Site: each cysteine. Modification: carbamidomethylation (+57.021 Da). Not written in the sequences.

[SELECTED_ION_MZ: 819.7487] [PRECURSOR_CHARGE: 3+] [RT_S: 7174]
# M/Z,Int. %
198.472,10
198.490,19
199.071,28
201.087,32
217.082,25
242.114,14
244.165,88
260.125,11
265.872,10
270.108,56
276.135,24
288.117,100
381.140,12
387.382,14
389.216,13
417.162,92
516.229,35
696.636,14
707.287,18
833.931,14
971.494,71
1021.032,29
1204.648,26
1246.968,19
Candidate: [Acetyl]-SASEVQEGAAAALEEVATTKEVPK (60%)
Measured neutral mass: 2456.224 Da
Identified fragments:
199.071,SE-H2O internal
201.087,b2
217.082,SE internal
244.165,y2
260.125,a3
270.108,b3-H2O
288.117,b3
417.162,b4
516.229,b5
971.494,y19++
1021.032,y20++

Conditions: The material is from Sordaria macrospora. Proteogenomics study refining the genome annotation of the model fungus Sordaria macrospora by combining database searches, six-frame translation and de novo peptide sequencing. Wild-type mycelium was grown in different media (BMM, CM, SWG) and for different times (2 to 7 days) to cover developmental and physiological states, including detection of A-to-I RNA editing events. Recorded for this sample: strain: R19027 (wild type); genotype: wild type; genome: PRJNA391581; material: mycelium; time: 7 days; medium: BMM liquid medium; method: trypsin digestion, pH 8. Proteolysis: trypsin.